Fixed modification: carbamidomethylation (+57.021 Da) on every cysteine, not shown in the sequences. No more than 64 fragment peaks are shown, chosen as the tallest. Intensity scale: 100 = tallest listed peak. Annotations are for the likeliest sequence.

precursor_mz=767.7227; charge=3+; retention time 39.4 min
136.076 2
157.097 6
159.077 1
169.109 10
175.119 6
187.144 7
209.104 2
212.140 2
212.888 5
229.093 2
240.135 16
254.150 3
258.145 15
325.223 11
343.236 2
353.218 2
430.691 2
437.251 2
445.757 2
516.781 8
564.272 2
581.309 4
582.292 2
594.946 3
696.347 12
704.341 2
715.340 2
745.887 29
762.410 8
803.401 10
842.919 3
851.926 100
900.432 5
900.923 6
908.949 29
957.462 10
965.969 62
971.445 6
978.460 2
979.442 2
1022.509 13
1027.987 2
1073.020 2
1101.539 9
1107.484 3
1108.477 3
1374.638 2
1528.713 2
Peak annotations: 851.926 -> y14²⁺, 965.969 -> y16²⁺, 745.887 -> y12²⁺, 908.949 -> y15²⁺, 240.135 -> b3-H2O, 258.145 -> b3, 1022.509 -> y17²⁺, 696.347 -> y11²⁺, 957.462 -> y16-NH3²⁺, 803.401 -> y13²⁺, 1101.539 -> y19²⁺, 762.410 -> y6, 516.781 -> y8²⁺, 157.097 -> b2, 175.119 -> y1, 900.432 -> y15-NH3²⁺, 581.309 -> y9²⁺, 842.919 -> y14-H2O²⁺, 1374.638 -> y11-NH3, 136.076 -> Imm-Y, 1073.020 -> y18²⁺, 582.292 -> b6-NH3, 353.218 -> b4-H2O, 437.251 -> y3, 229.093 -> internal NN, 159.077 -> internal GT
First choice: VGTINNPDVTEENRPVEVYR
Match probability: 99%
Modified residues: none
Chemical formula: C98H157N29O35
Theoretical neutral mass: 2300.1397 Da
Intensity explained: 82%
Organism: Brucella abortus
Observed mass: 2300.146 Da
Residues the ladder does not order: T10-E11, N13-R14, P15-E17, V18-Y19

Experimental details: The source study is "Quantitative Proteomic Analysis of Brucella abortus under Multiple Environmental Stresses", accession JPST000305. The biological material was derived from Brucella abortus. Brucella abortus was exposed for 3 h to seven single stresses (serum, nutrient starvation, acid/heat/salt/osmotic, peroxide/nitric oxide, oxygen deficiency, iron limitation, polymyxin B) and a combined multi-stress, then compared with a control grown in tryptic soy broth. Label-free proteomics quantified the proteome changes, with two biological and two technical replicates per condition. The sample: strain: 104-M; material: cells. The protease here was trypsin. Tandem mass spectra were obtained on Q Exactive.